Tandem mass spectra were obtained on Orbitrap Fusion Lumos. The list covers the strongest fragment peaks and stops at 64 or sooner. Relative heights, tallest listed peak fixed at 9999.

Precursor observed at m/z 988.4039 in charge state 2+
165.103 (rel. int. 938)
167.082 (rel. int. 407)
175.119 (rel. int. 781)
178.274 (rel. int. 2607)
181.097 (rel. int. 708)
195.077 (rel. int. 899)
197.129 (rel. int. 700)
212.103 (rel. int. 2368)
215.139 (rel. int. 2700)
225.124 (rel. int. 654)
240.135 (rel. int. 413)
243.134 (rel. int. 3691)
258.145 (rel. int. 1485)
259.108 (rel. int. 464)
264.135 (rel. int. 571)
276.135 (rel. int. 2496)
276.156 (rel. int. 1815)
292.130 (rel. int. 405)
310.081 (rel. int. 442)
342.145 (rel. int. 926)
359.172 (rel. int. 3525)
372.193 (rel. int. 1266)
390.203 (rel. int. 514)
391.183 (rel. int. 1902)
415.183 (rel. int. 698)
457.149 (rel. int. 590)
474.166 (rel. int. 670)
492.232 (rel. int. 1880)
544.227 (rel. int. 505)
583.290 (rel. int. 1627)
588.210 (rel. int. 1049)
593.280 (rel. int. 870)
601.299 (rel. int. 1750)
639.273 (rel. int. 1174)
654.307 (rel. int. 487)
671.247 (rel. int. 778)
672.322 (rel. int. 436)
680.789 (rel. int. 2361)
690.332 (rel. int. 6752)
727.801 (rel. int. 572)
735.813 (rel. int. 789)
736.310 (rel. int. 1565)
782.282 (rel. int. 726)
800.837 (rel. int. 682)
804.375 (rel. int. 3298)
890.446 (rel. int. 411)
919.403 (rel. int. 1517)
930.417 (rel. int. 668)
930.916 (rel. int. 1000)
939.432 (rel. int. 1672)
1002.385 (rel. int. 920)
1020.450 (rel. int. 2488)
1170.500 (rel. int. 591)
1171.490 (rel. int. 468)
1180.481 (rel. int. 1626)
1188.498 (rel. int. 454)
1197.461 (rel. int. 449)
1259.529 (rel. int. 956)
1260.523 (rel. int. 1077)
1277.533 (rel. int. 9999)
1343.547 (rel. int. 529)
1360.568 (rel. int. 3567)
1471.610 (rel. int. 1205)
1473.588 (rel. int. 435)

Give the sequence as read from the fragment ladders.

Precursor at m/z 988.4039 and 2+, hence neutral mass 1974.793 Da.

Series: y; read from: C-terminus; start: water plus a proton (19.018):
y2 276.156: +257.138 = possibly E + K, or R + T (order not shown)
y3 391.183: +115.027 = D
y4 492.232: +101.049 = T
y5 593.280: +101.048 = T
y6 690.332: +97.052 = P
y7 804.375: +114.043 = N
y8 919.403: +115.028 = D
y9 1020.450: +101.047 = T
y10 1180.481: +160.031 = C(+57.02)
y11 1277.533: +97.052 = P
Final y -> MH+: 698.27 = a stretch that the mass alone does not identify

b ions in order from the N-terminus, measured from a proton (1.007):
b2 243.134: +242.127 = possibly E + L/I, or K + N (order not shown)
b3 390.203: +147.069 = F

Joining the ladders at b 390.203 and y 1277.533: 309.07 = a stretch that the mass alone does not identify

That gives [242.127]F[309.07]PC(cam)TDNPTTD[257.138]; these steps do not settle the rest.

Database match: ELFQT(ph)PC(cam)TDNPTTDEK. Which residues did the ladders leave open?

EL accounts for the 242.127 gap (calc. 242.127).
QT(ph) accounts for the 309.07 gap (calc. 309.073).
EK accounts for the 257.138 gap (calc. 257.138).
The peptide's calculated mass is 1974.792 Da.

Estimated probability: 0.99
Fragment annotation:
212.103 internal NP
215.139 a2
225.124 b2-H2O
243.134 b2
258.145 y2-H2O
276.135 internal FQ
276.156 y2
310.081 internal QT(ph)
372.193 b3-H2O
390.203 b3
391.183 y3
415.183 internal PTTD
457.149 internal FQT(ph)
474.166 internal PC(cam)TD
492.232 y4
544.227 internal PTTDE
588.210 internal PC(cam)TDN
593.280 y5
601.299 b5-H3PO4
639.273 y11++
672.322 y6-H2O
680.789 y12-H3PO4++
690.332 y6
804.375 y7
919.403 y8
1020.450 y9
1180.481 y10
1188.498 b10-H3PO4
1259.529 y11-H2O
1260.523 y11-H2O 13C
1277.533 y11
1360.568 y12-H3PO4